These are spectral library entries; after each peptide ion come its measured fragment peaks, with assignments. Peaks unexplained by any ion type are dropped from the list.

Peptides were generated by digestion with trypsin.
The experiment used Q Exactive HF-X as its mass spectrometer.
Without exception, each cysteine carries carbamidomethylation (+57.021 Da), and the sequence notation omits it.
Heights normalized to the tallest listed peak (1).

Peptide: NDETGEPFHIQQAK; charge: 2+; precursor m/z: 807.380
102.055,0.22 "imm. E"
110.071,0.13 "imm. H"
120.081,0.11 "imm. F"
129.102,0.30 "y(1)-H2O"
130.086,0.12 "y(1)-NH3"
147.112,0.25 "y(1)"
187.071,0.14 "GE internal"
202.082,0.21 "a(2)"
218.149,0.23 "y(2)"
230.076,0.76 "b(2)"
288.116,0.09 "ETG internal"
341.109,0.09 "b(3)-H2O"
342.093,0.19 "b(3)-NH3"
359.118,0.63 "b(3)"
382.184,0.12 "PFH internal"
443.142,0.11 "b(4)-NH3"
460.165,0.09 "b(4)"
474.265,0.36 "y(4)"
587.349,0.29 "y(5)"
724.407,0.27 "y(6)"
968.527,1.00 "y(8)"
1154.589,0.20 "y(10)"
1255.628,0.29 "y(11)"
Conf.: 0.99